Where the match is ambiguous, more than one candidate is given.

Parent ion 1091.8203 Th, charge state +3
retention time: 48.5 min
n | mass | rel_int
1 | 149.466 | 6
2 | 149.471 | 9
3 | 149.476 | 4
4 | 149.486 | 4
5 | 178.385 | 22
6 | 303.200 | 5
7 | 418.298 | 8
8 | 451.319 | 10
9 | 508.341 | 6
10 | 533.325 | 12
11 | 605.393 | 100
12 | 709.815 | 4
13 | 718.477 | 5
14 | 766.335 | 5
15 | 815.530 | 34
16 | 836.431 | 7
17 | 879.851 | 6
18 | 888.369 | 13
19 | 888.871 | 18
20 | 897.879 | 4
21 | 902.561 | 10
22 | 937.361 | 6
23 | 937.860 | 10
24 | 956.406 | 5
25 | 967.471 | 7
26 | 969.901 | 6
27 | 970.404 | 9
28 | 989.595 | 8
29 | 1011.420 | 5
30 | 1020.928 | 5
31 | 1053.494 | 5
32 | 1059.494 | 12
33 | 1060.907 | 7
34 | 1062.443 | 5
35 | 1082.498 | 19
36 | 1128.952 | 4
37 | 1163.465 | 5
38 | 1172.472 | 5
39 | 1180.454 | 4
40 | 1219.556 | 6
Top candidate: (+304.21)-LDSSEMDHS(+79.97)ENEDYTM(+15.99)SSPLPGK(+304.21)
Estimated probability: 0.99
Molecular formula: C121[13C]14H212N29[15N]4O54PS2
Precursor mass error: +0.1 ppm
Explained intensity: 74%
From protein: Sister chromatid cohesion protein PDS5 homolog B (Pds5b, Q4VA53)
Matched peaks: 451.32 (y_1); 508.34 (y_2); 605.39 (y_3); 303.20 (y_3 2+); 718.48 (y_4); 815.53 (y_5); 902.56 (y_6); 989.60 (y_7); 418.30 (b_1); 533.33 (b_2); 836.43 (b_5); 967.47 (b_6); 1082.50 (b_7); 1219.56 (b_8); 879.85 (b_12 2+); 937.36 (b_13 2+); 766.34 (b_11-H3PO4 2+); 888.37 (b_13-H3PO4 2+); 969.90 (b_14-H3PO4 2+); 1060.91 (b_15-NH3 2+); 888.87 (b_13-H3PO4 2+ M+1); 937.86 (b_13 2+ M+1); 970.40 (b_14-H3PO4 2+ M+1)

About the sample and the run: In terms of species, the sample is from Mus musculus. Sample conditions: strain: Collaborative Cross strains (mixed in multiplex); material: kidney; treatment: fasted 6 hours; extract: Fe-NTA phosphopeptide enrichment; multiplexed samples: male and female mice of 58 Collaborative Cross strains plus pooled reference. Digestion of the proteins employed trypsin. Fragmented using HCD.